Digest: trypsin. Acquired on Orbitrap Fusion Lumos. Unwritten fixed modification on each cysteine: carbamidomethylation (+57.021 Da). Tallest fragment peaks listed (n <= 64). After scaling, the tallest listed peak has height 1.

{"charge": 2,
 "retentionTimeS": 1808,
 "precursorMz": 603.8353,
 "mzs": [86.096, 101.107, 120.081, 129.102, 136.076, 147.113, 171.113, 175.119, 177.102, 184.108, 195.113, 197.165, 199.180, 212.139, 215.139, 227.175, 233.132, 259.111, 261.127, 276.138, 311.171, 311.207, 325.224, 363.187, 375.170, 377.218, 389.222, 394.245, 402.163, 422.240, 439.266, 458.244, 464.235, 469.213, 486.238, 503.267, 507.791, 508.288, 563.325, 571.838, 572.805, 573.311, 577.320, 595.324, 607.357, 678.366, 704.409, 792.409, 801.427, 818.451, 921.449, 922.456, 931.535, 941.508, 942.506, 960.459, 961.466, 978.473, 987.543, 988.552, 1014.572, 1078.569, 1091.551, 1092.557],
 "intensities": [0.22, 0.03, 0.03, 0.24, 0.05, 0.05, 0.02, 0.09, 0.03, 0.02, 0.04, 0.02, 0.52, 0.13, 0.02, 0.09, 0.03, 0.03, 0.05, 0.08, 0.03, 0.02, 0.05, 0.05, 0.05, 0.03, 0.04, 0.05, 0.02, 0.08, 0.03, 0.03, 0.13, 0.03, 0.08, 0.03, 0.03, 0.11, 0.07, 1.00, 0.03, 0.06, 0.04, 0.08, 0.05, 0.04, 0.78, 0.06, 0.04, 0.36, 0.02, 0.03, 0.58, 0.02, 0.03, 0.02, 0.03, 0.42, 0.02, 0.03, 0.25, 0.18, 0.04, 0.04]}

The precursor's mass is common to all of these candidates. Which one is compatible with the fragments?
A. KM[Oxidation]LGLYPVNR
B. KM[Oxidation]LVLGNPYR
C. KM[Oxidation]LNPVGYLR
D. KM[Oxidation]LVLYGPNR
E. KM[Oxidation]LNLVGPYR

KM[Oxidation]LNPVGYLR (C). b and y ions matched to peaks: 6 for A, 6 for B, 10 for C, 6 for D and 8 for E.

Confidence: 99%
Fragment matches:
86.096 Imm-L/I
101.107 a1
136.076 Imm-Y
175.119 y1
212.139 b2-CH4SO
233.132 internal M[Oxidation]L-CO
259.111 b2-NH3
261.127 internal M[Oxidation]L
276.138 b2
311.171 internal NPV
325.224 b3-CH4SO
375.170 internal M[Oxidation]LN
389.222 b3
439.266 b4-CH4SO
486.238 b4-NH3
503.267 b4
508.288 y4
571.838 precursor-CH4SO^2
595.324 precursor-NH3^2
607.357 y5
704.409 y6
801.427 y7-NH3
818.451 y7
931.535 y8
1014.572 y9-CH4SO
1078.569 y9
Probable co-eluting peptide: LIGENTITSEK/2 at m/z 602.82, with y1 147.113, b2 227.175, y3 363.187, y4 464.235, y5 577.320, y6 678.366, y7 792.409, y8 921.449, y9 978.473, y10 1091.551